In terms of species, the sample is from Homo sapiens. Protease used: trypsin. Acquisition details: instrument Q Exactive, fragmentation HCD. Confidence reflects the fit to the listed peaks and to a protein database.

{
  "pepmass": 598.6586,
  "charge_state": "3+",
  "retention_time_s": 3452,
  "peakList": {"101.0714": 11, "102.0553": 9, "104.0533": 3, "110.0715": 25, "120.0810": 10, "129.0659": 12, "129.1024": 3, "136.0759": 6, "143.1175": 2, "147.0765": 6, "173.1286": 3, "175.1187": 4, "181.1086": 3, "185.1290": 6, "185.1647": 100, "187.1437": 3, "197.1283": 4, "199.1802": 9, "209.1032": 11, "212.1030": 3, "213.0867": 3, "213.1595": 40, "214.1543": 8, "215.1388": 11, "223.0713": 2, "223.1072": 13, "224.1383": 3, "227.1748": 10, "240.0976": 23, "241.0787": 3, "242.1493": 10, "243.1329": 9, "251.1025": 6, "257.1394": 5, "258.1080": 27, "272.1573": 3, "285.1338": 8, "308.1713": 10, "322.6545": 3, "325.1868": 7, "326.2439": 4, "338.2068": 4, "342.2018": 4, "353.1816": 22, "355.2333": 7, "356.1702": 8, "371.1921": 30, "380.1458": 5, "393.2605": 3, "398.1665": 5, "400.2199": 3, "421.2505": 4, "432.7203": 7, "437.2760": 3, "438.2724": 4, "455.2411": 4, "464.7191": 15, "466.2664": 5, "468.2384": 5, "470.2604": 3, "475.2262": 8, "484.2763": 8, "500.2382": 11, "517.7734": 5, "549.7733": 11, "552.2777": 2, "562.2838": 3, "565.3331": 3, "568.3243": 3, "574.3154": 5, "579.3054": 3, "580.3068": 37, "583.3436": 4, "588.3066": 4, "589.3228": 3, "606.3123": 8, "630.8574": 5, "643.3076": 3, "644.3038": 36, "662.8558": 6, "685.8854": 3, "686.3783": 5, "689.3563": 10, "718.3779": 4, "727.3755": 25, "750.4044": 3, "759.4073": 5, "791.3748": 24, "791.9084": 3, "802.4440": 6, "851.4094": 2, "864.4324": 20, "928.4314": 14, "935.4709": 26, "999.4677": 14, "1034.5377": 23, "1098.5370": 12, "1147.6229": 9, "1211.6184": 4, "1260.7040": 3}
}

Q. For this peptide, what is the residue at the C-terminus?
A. Arginine [R].

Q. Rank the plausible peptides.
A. VLEQLIVAHFPM(+15.99)QSR(+10.01)
Certainty: 0.98
Also possible: none close

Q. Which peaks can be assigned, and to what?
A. {"185.1290": "y1", "272.1573": "y2", "400.2199": "y3", "644.3038": "y5", "322.6545": "y5++", "791.3748": "y6", "928.4314": "y7", "464.7191": "y7++", "999.4677": "y8", "500.2382": "y8++", "1098.5370": "y9", "549.7733": "y9++", "1211.6184": "y10", "606.3123": "y10++", "662.8558": "y11++", "213.1595": "b2", "342.2018": "b3", "470.2604": "b4", "583.3436": "b5", "580.3068": "y5-CH4SO", "727.3755": "y6-CH4SO", "864.4324": "y7-CH4SO", "432.7203": "y7-CH4SO++", "935.4709": "y8-CH4SO", "468.2384": "y8-CH4SO++", "1034.5377": "y9-CH4SO", "517.7734": "y9-CH4SO++", "1147.6229": "y10-CH4SO", "574.3154": "y10-CH4SO++", "1260.7040": "y11-CH4SO", "630.8574": "y11-CH4SO++", "718.3779": "y12-NH3++", "565.3331": "b5-H2O", "185.1647": "a2", "308.1713": "int VAH", "326.2439": "int LIV", "353.1816": "int LEQ-H2O", "355.2333": "int QLI", "356.1702": "int AHF", "371.1921": "int LEQ", "455.2411": "int VAHF", "484.2763": "int LEQL", "101.0714": "imm Q", "102.0553": "imm E", "104.0533": "imm M", "110.0715": "imm H", "120.0810": "imm F"}

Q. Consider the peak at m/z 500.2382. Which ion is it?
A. At m/z 500.2382 the ion is y8++, which denotes the last 8 residues (AHFPMQSR), charge 2+.